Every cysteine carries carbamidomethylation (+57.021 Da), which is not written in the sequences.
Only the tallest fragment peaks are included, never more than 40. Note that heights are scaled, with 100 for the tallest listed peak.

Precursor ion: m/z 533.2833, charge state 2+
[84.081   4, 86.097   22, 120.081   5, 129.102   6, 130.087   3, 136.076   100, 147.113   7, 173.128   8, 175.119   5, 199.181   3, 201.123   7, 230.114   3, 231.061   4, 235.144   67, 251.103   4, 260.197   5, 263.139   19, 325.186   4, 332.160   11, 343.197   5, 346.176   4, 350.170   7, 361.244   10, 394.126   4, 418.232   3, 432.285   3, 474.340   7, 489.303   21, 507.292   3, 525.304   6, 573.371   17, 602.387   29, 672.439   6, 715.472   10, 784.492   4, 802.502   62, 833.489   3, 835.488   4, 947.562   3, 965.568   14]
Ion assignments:
86.10,imm L/I
136.08,imm Y
175.12,y1
231.06,b2
394.13,b3
573.37,y5
672.44,y6
Leading candidate: DDYVVSLVR (prob. 98%)
Molecular formula: C47H76N12O16; Precursor mass error: +1.7 ppm; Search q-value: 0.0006; Species: Rattus norvegicus; Observed mass: 1064.552 Da; Order not fixed by the main ion series: V5-V8
Another precursor seems to contribute: VYSILGATLK, 2+, precursor 532.82. Ions: y1 147.11, y2 260.20, b2 263.14, b3 350.17, y3 361.24, y5 489.30, y6 602.39, y7 715.47, y8 802.50, y9 965.57

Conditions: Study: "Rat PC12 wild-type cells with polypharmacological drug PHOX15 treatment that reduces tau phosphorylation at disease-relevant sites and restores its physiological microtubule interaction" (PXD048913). The sample was sourced from Rattus norvegicus. Enzymatic digestion was performed using trypsin. Which instrument? Q Exactive.